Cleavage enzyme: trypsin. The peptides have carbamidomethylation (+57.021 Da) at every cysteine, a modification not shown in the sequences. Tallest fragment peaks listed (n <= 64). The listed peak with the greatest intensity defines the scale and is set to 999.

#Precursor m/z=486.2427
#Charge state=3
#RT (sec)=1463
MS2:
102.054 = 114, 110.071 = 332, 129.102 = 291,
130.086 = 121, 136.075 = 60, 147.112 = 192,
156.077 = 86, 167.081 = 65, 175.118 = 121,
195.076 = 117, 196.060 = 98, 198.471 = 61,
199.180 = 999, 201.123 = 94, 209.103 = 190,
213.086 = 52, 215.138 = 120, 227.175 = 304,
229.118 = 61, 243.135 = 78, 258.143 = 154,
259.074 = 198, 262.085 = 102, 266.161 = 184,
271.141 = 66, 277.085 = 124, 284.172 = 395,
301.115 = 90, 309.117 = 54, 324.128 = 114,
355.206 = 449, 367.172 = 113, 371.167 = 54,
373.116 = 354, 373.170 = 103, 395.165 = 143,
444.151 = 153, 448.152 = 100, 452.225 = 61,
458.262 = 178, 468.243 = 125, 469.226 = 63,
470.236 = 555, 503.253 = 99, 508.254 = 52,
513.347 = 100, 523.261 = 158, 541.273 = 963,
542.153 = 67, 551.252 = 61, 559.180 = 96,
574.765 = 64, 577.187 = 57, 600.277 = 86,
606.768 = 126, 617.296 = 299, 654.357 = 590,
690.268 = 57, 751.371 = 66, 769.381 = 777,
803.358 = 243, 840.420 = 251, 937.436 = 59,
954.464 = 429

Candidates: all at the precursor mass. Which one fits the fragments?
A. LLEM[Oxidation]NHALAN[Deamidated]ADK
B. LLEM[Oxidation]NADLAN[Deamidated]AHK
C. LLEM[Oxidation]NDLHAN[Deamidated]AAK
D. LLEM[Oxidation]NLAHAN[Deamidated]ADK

Choose B, LLEM[Oxidation]NADLAN[Deamidated]AHK. b and y ion matches: 7 for A, 15 for B, 7 for C and 7 for D.

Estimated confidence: 99%
Annotation:
ion	m/z
immonium E	102.05
immonium H	110.07
y1-H2O	129.10
y1-NH3	130.09
y1	147.11
a2	199.18
internal-DL-CO	201.12
internal-AH	209.10
internal-LE-CO	215.14
b2	227.18
internal-DL	229.12
internal-LE	243.14
internal-EM[Oxidation]-H2O	259.07
internal-M[Oxidation]N	262.09
y2-H2O	266.16
y5++	271.14
internal-EM[Oxidation]	277.09
y2	284.17
internal-NAD	301.12
internal-N[Deamidated]AH	324.13
y3	355.21
internal-AN[Deamidated]AH	395.17
internal-M[Oxidation]NAD	448.15
y4-H2O	452.23
y9-NH3++	469.23
y4	470.24
b4	503.25
y5	541.27
y10++	551.25
y11-H2O++	606.77
b5	617.30
y6	654.36
y7-H2O	751.37
y7	769.38
b7	803.36
y8	840.42
y9-NH3	937.44
y9	954.46